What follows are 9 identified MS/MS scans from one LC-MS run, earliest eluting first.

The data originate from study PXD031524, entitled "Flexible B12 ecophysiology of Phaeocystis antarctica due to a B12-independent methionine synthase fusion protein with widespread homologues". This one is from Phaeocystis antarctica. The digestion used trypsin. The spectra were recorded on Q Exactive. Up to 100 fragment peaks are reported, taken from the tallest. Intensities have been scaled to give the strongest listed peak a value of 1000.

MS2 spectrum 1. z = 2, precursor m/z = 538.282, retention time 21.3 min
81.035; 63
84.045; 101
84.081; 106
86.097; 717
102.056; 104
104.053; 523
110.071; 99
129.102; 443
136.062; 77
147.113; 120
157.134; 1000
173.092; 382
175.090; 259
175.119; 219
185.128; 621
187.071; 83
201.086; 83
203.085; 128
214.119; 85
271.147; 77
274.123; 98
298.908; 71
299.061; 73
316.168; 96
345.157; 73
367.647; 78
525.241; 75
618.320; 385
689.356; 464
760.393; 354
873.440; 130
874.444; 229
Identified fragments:
y(1)+ +K 147.113
y(8)+ 618.320
y(9)+ +A 689.356
y(10)+ +A 760.393
b(2)+ +AI 185.128
b(3)+ +M 316.168
y(1)-H2O+ 129.102
a(2)+ 157.134
internal-MA-CO 175.090
internal-MA 203.085
internal-AAA 214.119
internal-MAA 274.123
immonium K-NH3 84.081
immonium L/I 86.097
immonium M 104.053
Shortlist:
  AIMAAGGGSAAAK [fairly high]
Mods: none | Backbone bonds with an ion: 5 of 12 | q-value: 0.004 | Observed mass: 1074.549 Da | Order not shown by the fragments: A1-I2, G6-A12

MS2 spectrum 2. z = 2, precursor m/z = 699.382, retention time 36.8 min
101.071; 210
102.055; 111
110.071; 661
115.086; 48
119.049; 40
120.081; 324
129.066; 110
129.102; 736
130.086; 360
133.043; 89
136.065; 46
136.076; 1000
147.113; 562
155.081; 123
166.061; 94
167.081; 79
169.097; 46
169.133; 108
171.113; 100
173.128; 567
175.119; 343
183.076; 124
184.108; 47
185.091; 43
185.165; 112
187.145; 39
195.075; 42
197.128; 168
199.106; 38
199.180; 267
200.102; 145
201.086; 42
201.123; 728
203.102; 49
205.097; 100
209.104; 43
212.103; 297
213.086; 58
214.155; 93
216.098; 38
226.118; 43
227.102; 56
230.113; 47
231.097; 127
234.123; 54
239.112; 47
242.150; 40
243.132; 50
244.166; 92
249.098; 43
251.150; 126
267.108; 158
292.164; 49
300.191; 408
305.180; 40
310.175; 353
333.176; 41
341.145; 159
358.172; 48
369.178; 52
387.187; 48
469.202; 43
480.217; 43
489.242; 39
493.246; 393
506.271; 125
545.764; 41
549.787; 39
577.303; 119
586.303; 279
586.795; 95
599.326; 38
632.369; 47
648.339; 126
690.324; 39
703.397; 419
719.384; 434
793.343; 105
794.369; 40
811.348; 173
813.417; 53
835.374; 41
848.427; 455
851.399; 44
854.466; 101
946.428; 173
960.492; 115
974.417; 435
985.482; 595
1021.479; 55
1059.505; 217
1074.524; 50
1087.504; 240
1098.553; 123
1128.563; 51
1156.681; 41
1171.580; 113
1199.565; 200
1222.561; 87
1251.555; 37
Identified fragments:
y(1)+ +R 175.119
y(4)+ +PYA 506.271
y(5)+ +A 577.303
y(6)+ +A 648.339
y(7)+ +A 719.384
y(8)+ +E 848.427
y(9)+ +H 985.482
y(9)++ 493.246
y(10)++ +I 549.787
y(11)++ +V 599.326
b(2)+ +SI 201.123
b(3)+ +V 300.191
y(4)-NH3+ 489.242
a(2)+ 173.128
immonium E 102.055
immonium H 110.071
immonium Y 136.076
Shortlist:
  SIVIHEAAAPYAR [high]
Mods: none | Backbone bonds with an ion: 9 of 12 | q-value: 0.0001 | Observed mass: 1396.749 Da | Order not shown by the fragments: S1-I2, P10-A12

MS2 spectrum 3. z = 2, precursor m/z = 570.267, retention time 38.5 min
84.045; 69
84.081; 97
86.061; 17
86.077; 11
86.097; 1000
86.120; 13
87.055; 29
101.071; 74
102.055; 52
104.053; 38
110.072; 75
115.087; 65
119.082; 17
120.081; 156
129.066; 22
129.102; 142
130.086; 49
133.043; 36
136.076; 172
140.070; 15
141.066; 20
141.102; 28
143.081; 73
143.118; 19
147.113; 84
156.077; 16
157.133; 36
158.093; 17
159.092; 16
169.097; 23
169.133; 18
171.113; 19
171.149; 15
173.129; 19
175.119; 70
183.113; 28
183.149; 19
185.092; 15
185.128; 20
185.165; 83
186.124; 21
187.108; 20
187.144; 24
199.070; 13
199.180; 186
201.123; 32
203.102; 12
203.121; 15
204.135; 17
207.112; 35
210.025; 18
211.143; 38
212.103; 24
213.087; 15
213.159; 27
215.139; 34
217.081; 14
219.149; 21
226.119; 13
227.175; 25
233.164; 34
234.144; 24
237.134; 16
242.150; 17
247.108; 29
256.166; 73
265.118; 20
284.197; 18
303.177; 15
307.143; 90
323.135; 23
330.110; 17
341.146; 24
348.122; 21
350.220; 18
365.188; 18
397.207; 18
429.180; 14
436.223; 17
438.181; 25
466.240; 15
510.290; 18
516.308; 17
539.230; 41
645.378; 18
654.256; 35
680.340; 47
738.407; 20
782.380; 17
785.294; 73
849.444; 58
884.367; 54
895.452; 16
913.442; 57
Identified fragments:
y(1)+ +K 147.113
y(2)+ +C(cam) 307.143
y(3)+ +M 438.181
y(4)+ +T 539.230
y(5)+ +D 654.256
y(6)+ +M 785.294
y(7)+ +V 884.367
b(2)+ +AA 143.081
b(3)+ +I 256.166
y(1)-H2O+ 129.102
y(1)-NH3+ 130.086
a(2)+ 115.087
internal-AIV 284.197
internal-MDT-H2O 330.110
internal-MDT 348.122
immonium K-NH3 84.081
immonium L/I 86.097
immonium M 104.053
immonium C(cam) 133.043
Shortlist:
  AAIVMDTMC(cam)K [high]
Mods: carbamidomethylation on C9 | Backbone bonds with an ion: 8 of 9 | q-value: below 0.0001 | Observed mass: 1138.519 Da | Order not shown by the fragments: none

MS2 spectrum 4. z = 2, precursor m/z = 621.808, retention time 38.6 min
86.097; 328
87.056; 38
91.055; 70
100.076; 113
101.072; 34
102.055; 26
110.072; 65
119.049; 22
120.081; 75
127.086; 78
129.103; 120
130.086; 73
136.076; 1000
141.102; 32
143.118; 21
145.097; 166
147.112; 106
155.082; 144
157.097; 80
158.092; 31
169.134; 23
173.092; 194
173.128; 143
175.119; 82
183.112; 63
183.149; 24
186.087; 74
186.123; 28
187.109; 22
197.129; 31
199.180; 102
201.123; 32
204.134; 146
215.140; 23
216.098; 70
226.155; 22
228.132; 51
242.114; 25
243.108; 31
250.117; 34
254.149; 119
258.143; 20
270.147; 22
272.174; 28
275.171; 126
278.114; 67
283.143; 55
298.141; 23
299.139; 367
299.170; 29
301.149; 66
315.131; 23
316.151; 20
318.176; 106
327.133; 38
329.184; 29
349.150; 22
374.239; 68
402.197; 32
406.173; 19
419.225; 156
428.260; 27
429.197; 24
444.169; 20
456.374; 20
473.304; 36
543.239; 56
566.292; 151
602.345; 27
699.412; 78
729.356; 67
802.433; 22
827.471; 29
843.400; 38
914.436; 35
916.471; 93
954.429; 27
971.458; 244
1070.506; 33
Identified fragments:
y(1)+ +K 147.112
y(2)+ +G 204.134
y(3)+ +A 275.171
y(4)+ +V 374.239
y(5)+ +V 473.304
y(6)+ +E 602.345
y(8)+ +AE 802.433
y(9)+ +N 916.471
b(2)+ +YY 327.133
y(1)-H2O+ 129.103
y(1)-NH3+ 130.086
y(2)-H2O+ 186.123
y(2)-NH3+ 187.109
y(3)-NH3+ 258.143
a(2)+ 299.139
internal-VAG 228.132
internal-NAE 315.131
internal-YNA 349.150
internal-AEEV 429.197
internal-NAEE 444.169
immonium N 87.056
immonium E 102.055
immonium Y 136.076
Shortlist:
  YYNAEEVVAGK [fairly high]
Mods: none | Backbone bonds with an ion: 8 of 10 | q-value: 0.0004 | Observed mass: 1241.601 Da | Order not shown by the fragments: A4-E5

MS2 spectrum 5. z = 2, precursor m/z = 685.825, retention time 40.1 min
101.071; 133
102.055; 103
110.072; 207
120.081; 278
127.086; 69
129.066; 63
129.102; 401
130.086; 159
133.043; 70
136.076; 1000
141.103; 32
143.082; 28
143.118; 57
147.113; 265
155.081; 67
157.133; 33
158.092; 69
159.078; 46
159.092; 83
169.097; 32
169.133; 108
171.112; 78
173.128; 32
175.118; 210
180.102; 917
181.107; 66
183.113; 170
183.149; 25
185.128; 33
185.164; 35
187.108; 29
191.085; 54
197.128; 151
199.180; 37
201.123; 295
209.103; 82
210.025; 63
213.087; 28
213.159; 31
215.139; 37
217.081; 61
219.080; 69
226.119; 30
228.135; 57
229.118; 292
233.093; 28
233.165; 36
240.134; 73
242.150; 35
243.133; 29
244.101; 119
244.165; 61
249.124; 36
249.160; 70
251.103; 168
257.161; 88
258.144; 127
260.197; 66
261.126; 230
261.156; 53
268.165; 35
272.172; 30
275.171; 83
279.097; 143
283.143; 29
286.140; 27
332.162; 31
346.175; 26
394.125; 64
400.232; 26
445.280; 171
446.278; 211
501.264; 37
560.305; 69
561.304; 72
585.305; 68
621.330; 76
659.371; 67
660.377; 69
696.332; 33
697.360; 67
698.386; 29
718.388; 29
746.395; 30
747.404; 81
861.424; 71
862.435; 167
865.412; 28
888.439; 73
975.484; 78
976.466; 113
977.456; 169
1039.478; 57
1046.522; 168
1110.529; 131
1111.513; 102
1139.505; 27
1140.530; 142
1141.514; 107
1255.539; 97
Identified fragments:
y(1)+ +K 147.113
y(2)+ +L 260.197
y(3)+ +W 446.278
y(6)+ +SGQ 718.388
y(7)+ +M(ox) 865.412
y(9)+ +SS 1039.478
y(10)+ +A 1110.529
b(2)+ +LM(ox) 261.126
b(3)+ +A 332.162
y(1)-H2O+ 129.102
y(1)-NH3+ 130.086
y(9)-CH4SO+ 975.484
y(10)-CH4SO+ 1046.522
b(2)-CH4SO+ 197.128
b(3)-CH4SO+ 268.165
immonium Q 101.071
immonium W 159.092
Shortlist:
  LM(ox)ASSM(ox)SGQWLK [fairly high]
Mods: oxidation on M2 and oxidation on M6 | Backbone bonds with an ion: 7 of 11 | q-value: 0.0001 | Observed mass: 1369.635 Da | Order not shown by the fragments: L1-M2, S7-Q9

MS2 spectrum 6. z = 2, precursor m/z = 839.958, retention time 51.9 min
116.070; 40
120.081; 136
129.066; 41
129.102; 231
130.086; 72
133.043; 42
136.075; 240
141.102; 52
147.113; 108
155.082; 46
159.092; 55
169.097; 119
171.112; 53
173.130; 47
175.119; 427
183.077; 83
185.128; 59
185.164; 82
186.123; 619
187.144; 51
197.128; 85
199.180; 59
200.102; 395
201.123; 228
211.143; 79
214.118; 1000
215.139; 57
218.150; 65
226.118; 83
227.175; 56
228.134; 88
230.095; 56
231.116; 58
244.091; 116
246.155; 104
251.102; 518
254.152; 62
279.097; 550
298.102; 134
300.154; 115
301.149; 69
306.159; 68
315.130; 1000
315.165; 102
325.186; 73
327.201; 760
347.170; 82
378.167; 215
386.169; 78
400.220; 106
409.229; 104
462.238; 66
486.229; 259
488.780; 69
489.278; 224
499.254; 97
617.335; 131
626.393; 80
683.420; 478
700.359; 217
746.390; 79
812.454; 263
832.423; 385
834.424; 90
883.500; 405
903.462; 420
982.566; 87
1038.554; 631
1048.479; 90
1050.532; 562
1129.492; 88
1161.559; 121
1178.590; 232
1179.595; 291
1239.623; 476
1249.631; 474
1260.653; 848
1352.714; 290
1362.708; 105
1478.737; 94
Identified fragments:
y(1)+ +K 147.113
y(4)+ +HDS 486.229
y(6)+ +TL 700.359
y(10)+ 1038.554
y(12)+ +SN 1239.623
y(13)+ +L 1352.714
b(2)+ +NV 214.118
b(3)+ +I 327.201
y(1)-H2O+ 129.102
y(1)-NH3+ 130.086
a(2)+ 186.123
internal-LSN 315.165
Shortlist:
  NVILSNPAAVTLHDSK [fairly high]
Mods: none | Backbone bonds with an ion: 7 of 15 | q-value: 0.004 | Observed mass: 1677.901 Da | Order not shown by the fragments: N1-V2, S5-N6, P7-V10, T11-L12, H13-S15

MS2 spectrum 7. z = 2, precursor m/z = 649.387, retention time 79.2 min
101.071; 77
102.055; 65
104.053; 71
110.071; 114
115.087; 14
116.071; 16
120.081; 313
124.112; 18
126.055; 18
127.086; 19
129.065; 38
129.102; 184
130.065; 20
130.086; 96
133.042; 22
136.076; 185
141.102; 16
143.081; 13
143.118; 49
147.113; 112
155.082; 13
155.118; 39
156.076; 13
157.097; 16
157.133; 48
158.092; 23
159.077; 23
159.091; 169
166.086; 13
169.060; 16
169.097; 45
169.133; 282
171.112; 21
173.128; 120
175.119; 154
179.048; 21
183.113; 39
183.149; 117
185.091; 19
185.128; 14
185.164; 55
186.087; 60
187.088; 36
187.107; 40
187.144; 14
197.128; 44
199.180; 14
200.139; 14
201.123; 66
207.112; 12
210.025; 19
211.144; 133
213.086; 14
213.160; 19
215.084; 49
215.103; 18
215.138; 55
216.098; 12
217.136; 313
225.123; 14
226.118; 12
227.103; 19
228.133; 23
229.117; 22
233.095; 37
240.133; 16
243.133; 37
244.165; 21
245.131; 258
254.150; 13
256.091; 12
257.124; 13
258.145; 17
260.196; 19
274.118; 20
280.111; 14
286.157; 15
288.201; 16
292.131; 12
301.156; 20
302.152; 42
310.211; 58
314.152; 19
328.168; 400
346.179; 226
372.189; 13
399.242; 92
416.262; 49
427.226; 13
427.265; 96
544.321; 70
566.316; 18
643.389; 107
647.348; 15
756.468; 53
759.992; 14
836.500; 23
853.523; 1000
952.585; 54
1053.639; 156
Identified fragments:
y(1)+ +R 175.119
y(2)+ +L 288.201
y(4)+ +GA 416.262
y(5)+ +Q 544.321
y(6)+ +V 643.389
y(7)+ +L 756.468
y(8)+ +P 853.523
y(8)++ 427.265
y(9)+ +V 952.585
y(10)+ +T 1053.639
b(2)+ +LM 245.131
b(3)+ +T 346.179
y(1)-NH3+ 158.092
y(8)-NH3+ 836.500
b(3)-H2O+ 328.168
a(2)+ 217.136
internal-GA 129.065
internal-AL-CO 157.133
internal-VP-CO 169.133
internal-TV-CO 173.128
internal-TV-H2O 183.113
internal-PL-CO 183.149
internal-AL 185.128
internal-LV-CO 185.164
internal-QG 186.087
internal-VP 197.128
internal-VQ-CO 200.139
internal-TV 201.123
internal-PL 211.144
internal-LV 213.160
internal-MT-H2O 215.084
internal-VQ 228.133
internal-MT 233.095
internal-QGA 257.124
internal-VPL 310.211
immonium Q 101.071
immonium M 104.053
Shortlist:
  LMTVPLVQGALR [high]
Mods: none | Backbone bonds with an ion: 9 of 11 | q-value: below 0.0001 | Observed mass: 1296.759 Da | Order not shown by the fragments: L1-M2, G9-A10

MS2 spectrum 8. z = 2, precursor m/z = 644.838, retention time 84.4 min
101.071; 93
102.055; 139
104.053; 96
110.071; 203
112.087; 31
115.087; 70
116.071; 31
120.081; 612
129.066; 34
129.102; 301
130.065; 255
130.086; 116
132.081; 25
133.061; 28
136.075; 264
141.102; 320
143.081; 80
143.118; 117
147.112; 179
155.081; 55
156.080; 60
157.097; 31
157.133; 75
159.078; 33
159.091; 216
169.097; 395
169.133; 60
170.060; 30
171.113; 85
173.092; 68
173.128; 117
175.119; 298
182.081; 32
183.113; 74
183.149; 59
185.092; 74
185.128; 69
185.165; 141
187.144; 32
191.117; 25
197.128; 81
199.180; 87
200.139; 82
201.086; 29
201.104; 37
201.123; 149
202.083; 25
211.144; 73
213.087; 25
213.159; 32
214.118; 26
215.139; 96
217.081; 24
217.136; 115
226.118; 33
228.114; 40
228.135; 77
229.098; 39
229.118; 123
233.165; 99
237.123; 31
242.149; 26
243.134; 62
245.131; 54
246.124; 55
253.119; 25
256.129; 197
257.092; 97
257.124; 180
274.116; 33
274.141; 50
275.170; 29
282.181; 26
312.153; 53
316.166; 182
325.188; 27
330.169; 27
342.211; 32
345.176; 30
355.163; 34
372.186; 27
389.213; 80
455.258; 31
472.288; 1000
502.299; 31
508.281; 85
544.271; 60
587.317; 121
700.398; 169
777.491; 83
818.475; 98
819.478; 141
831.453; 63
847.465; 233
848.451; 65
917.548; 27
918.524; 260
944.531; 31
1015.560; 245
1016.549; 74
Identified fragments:
y(1)+ +R 175.119
y(4)+ +PSL 472.288
y(5)+ +D 587.317
y(6)+ +L 700.398
y(7)+ +F 847.465
y(9)+ +PA 1015.560
y(9)++ 508.281
b(2)+ +WS 274.116
y(4)-NH3+ 455.258
a(2)+ 246.124
internal-SPA 256.129
internal-PAF 316.166
immonium R-NH3 112.087
immonium F 120.081
immonium W 159.091
Shortlist:
  WSPAFLDPSLR [high]
Mods: none | Backbone bonds with an ion: 6 of 10 | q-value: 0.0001 | Observed mass: 1287.661 Da | Order not shown by the fragments: W1-S2, P3-A4, P8-L10

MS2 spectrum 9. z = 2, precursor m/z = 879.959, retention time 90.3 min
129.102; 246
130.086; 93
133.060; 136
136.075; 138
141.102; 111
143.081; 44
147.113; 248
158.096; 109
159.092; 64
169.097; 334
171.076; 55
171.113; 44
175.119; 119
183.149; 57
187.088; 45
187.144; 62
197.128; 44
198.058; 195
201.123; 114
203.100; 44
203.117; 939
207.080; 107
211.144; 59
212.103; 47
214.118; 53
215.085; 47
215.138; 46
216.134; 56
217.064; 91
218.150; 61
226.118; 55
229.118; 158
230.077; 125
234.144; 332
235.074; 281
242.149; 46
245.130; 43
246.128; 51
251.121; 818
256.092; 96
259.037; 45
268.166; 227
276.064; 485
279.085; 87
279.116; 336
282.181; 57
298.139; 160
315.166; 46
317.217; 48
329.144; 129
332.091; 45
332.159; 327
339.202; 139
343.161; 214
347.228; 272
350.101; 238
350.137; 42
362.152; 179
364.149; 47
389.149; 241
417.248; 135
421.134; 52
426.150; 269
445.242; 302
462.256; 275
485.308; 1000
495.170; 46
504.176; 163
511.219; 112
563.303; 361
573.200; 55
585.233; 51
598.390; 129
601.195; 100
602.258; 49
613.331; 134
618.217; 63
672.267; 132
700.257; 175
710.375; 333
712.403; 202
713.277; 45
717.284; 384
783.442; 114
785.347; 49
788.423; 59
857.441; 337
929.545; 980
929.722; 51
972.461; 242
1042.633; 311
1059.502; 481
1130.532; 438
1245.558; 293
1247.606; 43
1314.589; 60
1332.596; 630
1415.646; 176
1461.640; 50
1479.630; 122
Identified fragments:
y(1)+ +K 147.113
y(2)+ +A 218.150
y(3)+ +V 317.217
y(5)+ +PA 485.308
y(6)+ +L 598.390
y(9)+ +PAY 929.545
y(10)+ +I 1042.633
b(2)+ +DC(cam) 276.064
b(3)+ +L 389.149
b(4)+ +D 504.176
b(5)+ +N 618.217
b(6)+ +V 717.284
y(1)-H2O+ 129.102
y(1)-NH3+ 130.086
y(2)-NH3+ 201.123
b(5)-NH3+ 601.195
b(6)-NH3+ 700.257
internal-AVA 242.149
internal-PAV 268.166
internal-IPA 282.181
internal-DNV 329.144
internal-PAY 332.159
internal-PAVA 339.202
internal-LDN 343.161
internal-IPAY 445.242
internal-PAYLPA 613.331
immonium Y 136.075
Shortlist:
  DC(cam)LDNVIPAYLPAVAK [high]
Mods: carbamidomethylation on C2 | Backbone bonds with an ion: 11 of 15 | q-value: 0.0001 | Observed mass: 1757.903 Da | Order not shown by the fragments: D1-C2, P8-Y10, P12-A13
Looks chimeric with: FMM(ox)SDASDFFTDLSK/2 at m/z 879.37, with y(2)+ 234.144, b(2)+ 279.116, y(3)+ 347.228, b(3)+ 426.150, y(4)+ 462.256, y(5)+ 563.303, y(6)+ 710.375, y(7)+ 857.441, y(8)+ 972.461, y(9)+ 1059.502, y(10)+ 1130.532, y(11)+ 1245.558, y(12)+ 1332.596, y(13)+ 1479.630